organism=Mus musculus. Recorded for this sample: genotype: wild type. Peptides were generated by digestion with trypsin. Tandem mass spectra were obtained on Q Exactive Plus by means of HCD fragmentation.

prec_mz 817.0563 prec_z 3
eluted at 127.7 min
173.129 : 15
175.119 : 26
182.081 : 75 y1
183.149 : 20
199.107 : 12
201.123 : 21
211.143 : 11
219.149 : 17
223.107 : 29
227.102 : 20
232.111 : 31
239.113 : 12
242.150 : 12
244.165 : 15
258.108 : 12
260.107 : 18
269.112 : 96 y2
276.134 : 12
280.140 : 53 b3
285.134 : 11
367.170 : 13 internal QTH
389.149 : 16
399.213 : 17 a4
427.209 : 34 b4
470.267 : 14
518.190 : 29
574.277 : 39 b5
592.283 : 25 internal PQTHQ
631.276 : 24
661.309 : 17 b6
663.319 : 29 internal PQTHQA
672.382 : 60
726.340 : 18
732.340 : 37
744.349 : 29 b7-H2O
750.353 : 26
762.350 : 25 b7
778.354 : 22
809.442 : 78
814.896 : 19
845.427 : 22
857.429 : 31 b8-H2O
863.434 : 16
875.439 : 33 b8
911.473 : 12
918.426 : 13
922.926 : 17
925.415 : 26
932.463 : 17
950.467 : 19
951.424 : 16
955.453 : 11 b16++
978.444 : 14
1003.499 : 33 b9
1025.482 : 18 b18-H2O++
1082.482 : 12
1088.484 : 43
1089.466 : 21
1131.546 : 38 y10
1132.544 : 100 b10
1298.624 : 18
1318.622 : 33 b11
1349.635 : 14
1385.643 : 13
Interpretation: AAHFFSTLQEWPQTHQASISY
P(correct): 99%
Mods: none | Formula: C113H157N29O33 | Calculated mass: 2448.1499 Da | Intensity explained: 45% | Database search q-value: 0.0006 | Species: Mus musculus | Residues the ladder does not order: A1-H3, P12-Q16, A17-I19